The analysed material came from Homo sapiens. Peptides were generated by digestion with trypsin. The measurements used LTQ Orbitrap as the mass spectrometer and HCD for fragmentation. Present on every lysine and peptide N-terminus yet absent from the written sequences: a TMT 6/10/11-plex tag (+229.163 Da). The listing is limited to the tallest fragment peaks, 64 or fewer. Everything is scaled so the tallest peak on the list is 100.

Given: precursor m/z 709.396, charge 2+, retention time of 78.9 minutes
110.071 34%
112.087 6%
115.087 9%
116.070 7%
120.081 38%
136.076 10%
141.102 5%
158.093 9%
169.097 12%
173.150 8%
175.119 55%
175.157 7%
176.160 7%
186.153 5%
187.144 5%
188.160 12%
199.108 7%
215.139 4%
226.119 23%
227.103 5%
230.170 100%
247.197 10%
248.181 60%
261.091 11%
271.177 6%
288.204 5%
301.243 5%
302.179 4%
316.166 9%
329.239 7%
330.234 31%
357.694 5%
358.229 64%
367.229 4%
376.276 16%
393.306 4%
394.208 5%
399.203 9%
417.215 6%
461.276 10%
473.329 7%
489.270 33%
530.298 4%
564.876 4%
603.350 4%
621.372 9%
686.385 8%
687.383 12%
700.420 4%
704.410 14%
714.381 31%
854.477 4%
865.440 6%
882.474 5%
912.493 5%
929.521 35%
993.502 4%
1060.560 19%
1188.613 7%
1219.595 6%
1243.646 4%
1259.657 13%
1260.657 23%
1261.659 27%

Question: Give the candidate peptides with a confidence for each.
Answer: QMPQPAFTLR (prob. 99%)

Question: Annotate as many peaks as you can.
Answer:
112.087 → immonium R-NH3
120.081 → immonium F
141.102 → int(PA-CO)
158.093 → y(1)-NH3
169.097 → int(PA)
175.119 → y(1)
187.144 → int(TL-CO)
215.139 → int(TL)
226.119 → int(PQ)
230.170 → intact tag
271.177 → y(2)-NH3
288.204 → y(2)
316.166 → int(PAF)
330.234 → a(1)
358.229 → b(1)
394.208 → int(PQPA)
417.215 → int(PAFT)
461.276 → a(2)
489.270 → b(2)
530.298 → int(PAFTL)
686.385 → a(4)
687.383 → y(6)-NH3
704.410 → y(6)
714.381 → b(4)
854.477 → a(6)
865.440 → b(6)-NH3
882.474 → b(6)
912.493 → y(8)-NH3
929.521 → y(8)
1060.560 → y(9)

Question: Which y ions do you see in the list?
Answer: y1, y2, y6, y8 and y9.

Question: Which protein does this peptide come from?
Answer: Isoform B of Caspase-10 (CASP10, Q92851-2), residues 456 to 465 (other genes whose proteins hold it: 1).